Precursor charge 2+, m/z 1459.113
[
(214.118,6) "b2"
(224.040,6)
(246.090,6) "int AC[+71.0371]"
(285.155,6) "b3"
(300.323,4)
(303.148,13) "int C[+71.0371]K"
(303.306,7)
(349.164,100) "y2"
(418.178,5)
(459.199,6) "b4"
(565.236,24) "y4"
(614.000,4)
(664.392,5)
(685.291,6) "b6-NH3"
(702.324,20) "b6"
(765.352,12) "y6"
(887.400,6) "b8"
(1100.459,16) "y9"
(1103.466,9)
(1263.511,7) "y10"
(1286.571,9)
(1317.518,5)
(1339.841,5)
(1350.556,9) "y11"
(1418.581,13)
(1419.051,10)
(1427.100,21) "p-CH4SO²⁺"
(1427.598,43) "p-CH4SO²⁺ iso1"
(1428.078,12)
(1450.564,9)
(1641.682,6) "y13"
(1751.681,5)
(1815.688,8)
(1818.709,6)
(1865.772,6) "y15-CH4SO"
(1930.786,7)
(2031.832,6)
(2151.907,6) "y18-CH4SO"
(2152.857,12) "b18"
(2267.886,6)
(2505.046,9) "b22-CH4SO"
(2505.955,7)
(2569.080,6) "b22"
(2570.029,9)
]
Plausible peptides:
1. NVAC[+71.0371]KN[+0.9840]GQTNC[+71.0371]YQSYSTM[+15.9949]SITDC[+71.0371]R, probability 99%
Modifications: propionamide on C4, deamidation on N6, propionamide on C11, oxidation on M18 and propionamide on C23 | Explained intensity: 69% | Protein match: Ribonuclease pancreatic (RNASE1, P61823) | Organism: Bos taurus | Measured neutral mass: 2916.211 Da | Stretches of unproven order: N1-V2, K5-N6, G7-Q8, T9-C11, Y12-Q13, S16-M18, S19-I20, T21-D22, C23-R24

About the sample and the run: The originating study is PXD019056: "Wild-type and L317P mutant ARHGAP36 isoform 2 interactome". Taxon: Mus musculus. NIH-3T3 cells expressing LAP-tagged ARHGAP36 (24 h post-transduction) lysed; anti-GFP capture, PreScission elution, S-protein agarose purification; on-bead DTT/acrylamide reduction-alkylation and Trypsin/LysC digestion; nanoLC-MS/MS (Q Exactive HF-X or Orbitrap Fusion), Byonic search, spectral counting. Sample details: strain: NIH-3T3; material: fibroblast cells; treatment: retroviral transduction of ARHGAP36-LAP; time: 24 hours after transduction; medium: DMEM with 10% calf serum; extract: LAP tandem affinity purification (anti-GFP and S-protein beads), on-bead digest. Protease for the digest: trypsin.